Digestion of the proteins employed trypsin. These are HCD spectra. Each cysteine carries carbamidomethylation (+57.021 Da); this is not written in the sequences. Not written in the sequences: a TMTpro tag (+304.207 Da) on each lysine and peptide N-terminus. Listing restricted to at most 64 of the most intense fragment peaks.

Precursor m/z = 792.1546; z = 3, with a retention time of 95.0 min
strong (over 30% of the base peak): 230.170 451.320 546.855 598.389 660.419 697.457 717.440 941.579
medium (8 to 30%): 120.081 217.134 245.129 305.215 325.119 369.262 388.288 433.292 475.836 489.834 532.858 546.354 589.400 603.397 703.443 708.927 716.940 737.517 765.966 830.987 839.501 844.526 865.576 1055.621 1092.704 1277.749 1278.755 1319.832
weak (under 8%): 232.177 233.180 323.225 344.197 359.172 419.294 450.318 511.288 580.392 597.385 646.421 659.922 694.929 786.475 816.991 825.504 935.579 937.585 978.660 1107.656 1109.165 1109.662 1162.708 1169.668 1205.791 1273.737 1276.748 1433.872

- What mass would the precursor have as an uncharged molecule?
  2373.442 Da, the result of (m/z minus 1.00728) times 3.

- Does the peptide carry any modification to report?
  No reportable modification.

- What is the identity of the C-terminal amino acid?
  Lysine, i.e. K.

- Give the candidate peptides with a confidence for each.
  KQININNPFVFK [99%]

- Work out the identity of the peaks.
  120.081 imm. F, 217.134 int PF-CO, 245.129 int PF, 305.215 tag ion, 344.197 int PFV, 359.172 int NPF, 369.262 b1^2, 433.292 b2^2, 451.320 y1, 489.834 b3^2, 546.855 b4^2, 598.389 y2, 603.397 b5^2, 660.419 b6^2, 697.457 y3, 708.927 b7-NH3^2, 717.440 b7^2, 737.517 b1, 765.966 b8^2, 786.475 parent-NH3^3, 830.987 b9-NH3^2, 839.501 b9^2, 844.526 y4, 865.576 b2, 941.579 y5, 978.660 b3, 1055.621 y6, 1092.704 b4, 1169.668 y7, 1205.791 b5, 1319.832 b6, 1433.872 b7

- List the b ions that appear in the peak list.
  b1, b2, b3, b4, b5, b6, b7, b8 and b9.

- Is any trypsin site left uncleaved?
  1 missed, following K1.